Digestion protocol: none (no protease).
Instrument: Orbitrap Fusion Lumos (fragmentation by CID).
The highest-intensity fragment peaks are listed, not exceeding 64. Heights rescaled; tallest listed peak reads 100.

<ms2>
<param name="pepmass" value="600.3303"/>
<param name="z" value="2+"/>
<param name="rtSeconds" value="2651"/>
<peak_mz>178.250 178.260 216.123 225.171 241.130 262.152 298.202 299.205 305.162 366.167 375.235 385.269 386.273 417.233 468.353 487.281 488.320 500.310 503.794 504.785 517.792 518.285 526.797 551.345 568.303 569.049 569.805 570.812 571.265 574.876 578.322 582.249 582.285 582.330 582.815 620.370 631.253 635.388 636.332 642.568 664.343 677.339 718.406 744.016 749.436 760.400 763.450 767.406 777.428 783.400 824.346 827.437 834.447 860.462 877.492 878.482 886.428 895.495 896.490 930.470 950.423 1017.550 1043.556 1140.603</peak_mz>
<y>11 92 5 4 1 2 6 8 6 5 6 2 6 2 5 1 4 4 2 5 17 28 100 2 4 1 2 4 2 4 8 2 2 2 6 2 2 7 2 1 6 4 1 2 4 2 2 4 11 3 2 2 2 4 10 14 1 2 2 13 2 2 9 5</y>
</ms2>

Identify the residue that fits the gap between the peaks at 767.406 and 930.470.
Difference 163.064, in line with tyrosine (Y) (residue mass 163.063).

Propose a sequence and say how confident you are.
RLYGSSLTRF (99%)

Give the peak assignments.
767.406 y7
930.470 y8
1043.556 y9
664.343 b6
777.428 b7
878.482 b8
517.792 b9++
305.162 y2-NH3
760.400 b7-NH3
860.462 b8-H2O
1017.550 b9-NH3
749.436 a7

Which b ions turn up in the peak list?
b6, b7, b8 and b9.

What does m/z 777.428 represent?
m/z 777.428 is identified as b7, representing the first 7 residues (RLYGSSL), charge 1+.